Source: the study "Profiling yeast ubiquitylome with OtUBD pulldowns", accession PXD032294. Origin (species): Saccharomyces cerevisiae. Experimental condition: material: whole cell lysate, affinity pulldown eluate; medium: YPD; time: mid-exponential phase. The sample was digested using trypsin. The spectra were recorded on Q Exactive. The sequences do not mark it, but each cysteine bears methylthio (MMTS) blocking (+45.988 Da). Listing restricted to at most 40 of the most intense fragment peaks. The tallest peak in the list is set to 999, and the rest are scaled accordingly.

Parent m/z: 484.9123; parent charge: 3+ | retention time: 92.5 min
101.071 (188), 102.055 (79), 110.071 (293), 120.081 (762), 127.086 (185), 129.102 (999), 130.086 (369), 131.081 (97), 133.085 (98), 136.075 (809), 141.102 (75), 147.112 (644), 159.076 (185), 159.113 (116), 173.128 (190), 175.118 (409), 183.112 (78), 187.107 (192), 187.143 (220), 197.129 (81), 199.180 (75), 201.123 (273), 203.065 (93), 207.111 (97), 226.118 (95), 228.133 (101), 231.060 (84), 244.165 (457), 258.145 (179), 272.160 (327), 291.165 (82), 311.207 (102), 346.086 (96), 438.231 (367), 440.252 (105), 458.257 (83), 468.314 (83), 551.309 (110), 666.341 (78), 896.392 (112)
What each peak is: 147.112 is y1, 438.231 is y3, 551.309 is y4, 666.341 is y5, 896.392 is y7, 159.076 is b2, 272.160 is b3, 458.257 is b5, 129.102 is y1-18, 130.086 is y1-17, 258.145 is y2-17, 440.252 is b5-18, 131.081 is a2, 244.165 is a3, 159.113 is int. VS-28, 187.107 is int. VS, 203.065 is int. DD-28, 231.060 is int. DD, 346.086 is int. DDD, 101.071 is Q immonium, 136.075 is Y immonium
Likeliest peptide: TGLVSVDDDIYQK
Assignment confidence: high, 99%
Monoisotopic mass: 1451.7144 Da
Precursor error: +0.5 ppm
Cleavages seen: 8 of 12
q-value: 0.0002
Species: Saccharomyces cerevisiae